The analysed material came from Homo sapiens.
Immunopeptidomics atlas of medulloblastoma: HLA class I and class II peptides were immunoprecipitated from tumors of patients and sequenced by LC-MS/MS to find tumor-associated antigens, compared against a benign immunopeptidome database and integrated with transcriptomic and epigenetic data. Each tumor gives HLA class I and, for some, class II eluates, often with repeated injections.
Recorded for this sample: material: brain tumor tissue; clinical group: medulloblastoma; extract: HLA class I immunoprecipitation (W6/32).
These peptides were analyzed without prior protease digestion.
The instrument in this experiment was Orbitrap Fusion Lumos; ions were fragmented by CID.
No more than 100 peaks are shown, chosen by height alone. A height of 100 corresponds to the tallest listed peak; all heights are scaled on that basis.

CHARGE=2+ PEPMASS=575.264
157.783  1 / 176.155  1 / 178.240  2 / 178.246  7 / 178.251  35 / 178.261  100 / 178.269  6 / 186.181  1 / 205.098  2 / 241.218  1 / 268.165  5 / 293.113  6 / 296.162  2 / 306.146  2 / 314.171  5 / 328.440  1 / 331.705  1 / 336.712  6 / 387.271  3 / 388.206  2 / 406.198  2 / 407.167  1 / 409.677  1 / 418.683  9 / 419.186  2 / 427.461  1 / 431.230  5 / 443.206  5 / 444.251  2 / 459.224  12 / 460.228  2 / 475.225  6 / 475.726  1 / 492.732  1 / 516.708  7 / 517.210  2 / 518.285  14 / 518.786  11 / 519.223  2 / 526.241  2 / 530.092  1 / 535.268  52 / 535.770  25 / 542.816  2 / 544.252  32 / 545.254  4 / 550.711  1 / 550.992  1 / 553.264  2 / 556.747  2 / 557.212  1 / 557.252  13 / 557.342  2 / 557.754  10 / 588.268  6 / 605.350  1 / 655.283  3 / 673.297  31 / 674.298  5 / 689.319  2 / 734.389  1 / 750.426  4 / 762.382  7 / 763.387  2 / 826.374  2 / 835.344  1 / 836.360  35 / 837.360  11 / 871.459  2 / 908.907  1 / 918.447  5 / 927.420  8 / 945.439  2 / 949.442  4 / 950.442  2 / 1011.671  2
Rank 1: EAIYETHTW
Probability: 99%
Formula: C53H72N12O17
Explained intensity: 35%
Bond coverage: 7 of 8
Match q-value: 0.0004
Measured neutral mass: 1148.513 Da
Fragment assignments: 205.098: y1; 296.162: b3-18; 306.146: y2; 314.171: b3; 406.198: internal-IYE; 409.677: y6-18(2+); 418.683: y6(2+); 419.186: y6(2+) 13C; 443.206: y3; 459.224: b4-18; 460.228: b4-18 13C; 475.225: y7(2+); 475.726: y7(2+) 13C; 526.241: y4-18; 544.252: y4; 545.254: y4 13C; 588.268: b5-18; 655.283: y5-18; 673.297: y5; 674.298: y5 13C; 689.319: b6-18; 826.374: b7-18; 836.360: y6; 837.360: y6 13C; 927.420: b8-18; 945.439: b8; 949.442: y7; 950.442: y7 13C